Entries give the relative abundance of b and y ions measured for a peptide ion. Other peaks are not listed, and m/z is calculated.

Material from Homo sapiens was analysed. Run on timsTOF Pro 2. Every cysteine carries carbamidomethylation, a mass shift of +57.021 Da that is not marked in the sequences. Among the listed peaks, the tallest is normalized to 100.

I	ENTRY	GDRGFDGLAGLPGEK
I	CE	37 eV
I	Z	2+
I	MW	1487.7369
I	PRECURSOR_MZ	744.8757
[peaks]
mz[533.247]=100 <b5> | mz[648.274]=71 <b6> | mz[671.372]=44 <y7> | mz[841.478]=50 <y9> | mz[956.505]=30 <y10> | mz[1059.522]=41 <b11> | mz[1103.573]=44 <y11>

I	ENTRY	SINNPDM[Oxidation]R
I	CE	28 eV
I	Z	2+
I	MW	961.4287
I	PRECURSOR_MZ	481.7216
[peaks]
mz[315.166]=41 <b3> | mz[322.154]=41 <y2> | mz[429.209]=50 <b4> | mz[437.181]=52 <y3> | mz[526.262]=25 <b5> | mz[534.234]=33 <y4> | mz[648.277]=20 <y5> | mz[762.320]=100 <y6> | mz[788.324]=29 <b7>

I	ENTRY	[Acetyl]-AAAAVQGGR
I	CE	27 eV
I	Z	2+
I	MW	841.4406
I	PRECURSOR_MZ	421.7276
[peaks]
mz[256.129]=60 <b3> | mz[289.162]=63 <y3> | mz[417.220]=71 <y4> | mz[516.289]=100 <y5> | mz[587.326]=50 <y6> | mz[658.363]=47 <y7> | mz[729.400]=48 <y8>

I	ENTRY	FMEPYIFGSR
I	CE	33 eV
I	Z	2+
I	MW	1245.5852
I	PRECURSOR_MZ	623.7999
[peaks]
mz[262.151]=59 <y2> | mz[279.116]=92 <b2> | mz[408.159]=68 <b3> | mz[466.241]=70 <y4> | mz[505.212]=100 <b4> | mz[579.325]=72 <y5> | mz[668.275]=48 <b5> | mz[742.388]=58 <y6> | mz[839.441]=60 <y7> | mz[968.484]=47 <y8>
mz[1072.481]=28 <b9> | mz[1099.524]=51 <y9>

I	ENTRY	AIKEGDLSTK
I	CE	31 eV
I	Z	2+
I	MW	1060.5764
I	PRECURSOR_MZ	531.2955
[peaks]
mz[248.160]=41 <y2> | mz[313.223]=52 <b3> | mz[335.193]=36 <y3> | mz[442.266]=87 <b4> | mz[448.277]=63 <y4> | mz[614.314]=27 <b6> | mz[620.325]=53 <y6> | mz[749.368]=100 <y7> | mz[877.463]=57 <y8> | mz[915.478]=41 <b9>

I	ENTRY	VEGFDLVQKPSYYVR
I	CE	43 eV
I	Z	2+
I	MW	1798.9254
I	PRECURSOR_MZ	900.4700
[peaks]
mz[286.140]=65 <b3> | mz[437.251]=55 <y3> | mz[548.235]=46 <b5> | mz[661.319]=92 <b6> | mz[687.346]=30 <y5> | mz[760.388]=67 <b7> | mz[784.399]=57 <y6> | mz[888.446]=35 <b8> | mz[912.494]=100 <y7> | mz[1016.541]=75 <b9>
mz[1040.552]=44 <y8> | mz[1139.621]=59 <y9> | mz[1252.705]=37 <y10>

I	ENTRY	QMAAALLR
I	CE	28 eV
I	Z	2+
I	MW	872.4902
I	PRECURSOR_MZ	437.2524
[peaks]
mz[331.143]=73 <b3> | mz[472.324]=43 <y4> | mz[543.361]=100 <y5> | mz[614.398]=96 <y6> | mz[745.439]=66 <y7>

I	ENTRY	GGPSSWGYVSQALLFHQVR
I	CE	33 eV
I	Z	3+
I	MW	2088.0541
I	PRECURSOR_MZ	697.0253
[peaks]
mz[386.167]=39 <b5> | mz[539.305]=72 <y4> | mz[556.322]=75 <y9²⁺> | mz[599.838]=47 <y10²⁺> | mz[686.373]=94 <y5> | mz[759.415]=66 <y13²⁺> | mz[799.457]=17 <y6> | mz[852.454]=100 <y14²⁺> | mz[895.970]=98 <y15²⁺> | mz[912.541]=54 <y7>
mz[939.487]=71 <y16²⁺> | mz[988.013]=36 <y17²⁺> | mz[1111.637]=46 <y9> | mz[1198.669]=7 <y10>

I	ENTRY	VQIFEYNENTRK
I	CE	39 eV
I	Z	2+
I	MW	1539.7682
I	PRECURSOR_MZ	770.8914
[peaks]
mz[228.134]=100 <b2> | mz[303.214]=29 <y2> | mz[617.329]=56 <b5> | mz[761.390]=52 <y6> | mz[924.453]=36 <y7> | mz[1053.496]=6 <y8> | mz[1200.564]=11 <y9> | mz[1313.648]=32 <y10>

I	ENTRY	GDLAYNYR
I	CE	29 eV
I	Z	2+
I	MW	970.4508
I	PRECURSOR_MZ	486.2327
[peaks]
mz[286.140]=25 <b3> | mz[338.182]=49 <y2> | mz[452.225]=20 <y3> | mz[615.289]=50 <y4> | mz[686.326]=100 <y5> | mz[799.410]=33 <y6>

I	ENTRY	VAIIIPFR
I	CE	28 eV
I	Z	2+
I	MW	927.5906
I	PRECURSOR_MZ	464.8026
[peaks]
mz[284.197]=27 <b3> | mz[397.281]=27 <b4> | mz[419.240]=100 <y3> | mz[532.324]=75 <y4> | mz[645.408]=77 <y5> | mz[758.492]=44 <y6> | mz[829.529]=84 <y7>

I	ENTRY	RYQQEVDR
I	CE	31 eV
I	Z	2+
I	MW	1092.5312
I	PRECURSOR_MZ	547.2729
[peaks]
mz[320.172]=49 <b2> | mz[448.230]=63 <b3> | mz[576.289]=100 <b4> | mz[705.331]=46 <b5> | mz[774.374]=53 <y6> | mz[804.400]=73 <b6> | mz[919.427]=76 <b7> | mz[937.437]=75 <y7>

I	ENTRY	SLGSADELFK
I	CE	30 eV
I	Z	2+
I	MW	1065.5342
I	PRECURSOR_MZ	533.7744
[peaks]
mz[407.265]=29 <y3> | mz[651.335]=11 <y5> | mz[722.372]=25 <y6> | mz[809.404]=100 <y7> | mz[866.425]=85 <y8> | mz[979.509]=28 <y9>